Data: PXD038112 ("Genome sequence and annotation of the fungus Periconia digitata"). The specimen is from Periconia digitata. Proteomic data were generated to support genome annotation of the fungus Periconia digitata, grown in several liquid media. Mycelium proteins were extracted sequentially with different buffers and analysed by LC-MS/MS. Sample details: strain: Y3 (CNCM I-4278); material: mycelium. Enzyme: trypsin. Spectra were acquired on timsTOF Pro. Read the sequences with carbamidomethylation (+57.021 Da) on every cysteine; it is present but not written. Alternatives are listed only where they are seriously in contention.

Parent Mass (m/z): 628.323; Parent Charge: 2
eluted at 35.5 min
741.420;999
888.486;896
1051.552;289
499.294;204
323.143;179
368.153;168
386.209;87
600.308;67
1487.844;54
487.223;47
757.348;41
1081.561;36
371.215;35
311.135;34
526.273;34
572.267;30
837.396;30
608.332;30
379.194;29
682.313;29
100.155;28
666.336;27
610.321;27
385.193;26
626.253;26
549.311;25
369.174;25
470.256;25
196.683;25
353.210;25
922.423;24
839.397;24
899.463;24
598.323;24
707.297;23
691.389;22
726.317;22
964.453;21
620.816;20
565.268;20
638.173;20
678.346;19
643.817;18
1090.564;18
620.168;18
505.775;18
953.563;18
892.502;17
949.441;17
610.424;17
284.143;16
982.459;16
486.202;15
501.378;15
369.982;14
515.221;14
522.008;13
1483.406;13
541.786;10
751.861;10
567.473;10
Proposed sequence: GFYFIEINPR (0.99)
Mods: none; Formula: C61H86N14O15; Bond coverage: 5 of 9; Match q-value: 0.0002; Source protein: Pyruvate carboxylase (PDIGIT_LOCUS14674, A0A9W4UVI6); Position in protein: 332-341; Residues the ladder does not order: G1-F2, I5-E6, N8-R10
Interpreted peaks:
mz,ion
311.135,internal-FY
368.153,b3
371.215,y6++
386.209,y3
470.256,internal-IEIN
499.294,y4
515.221,b4
526.273,y8++
610.321,y5-H2O
741.420,y6
757.348,b6
888.486,y7
1051.552,y8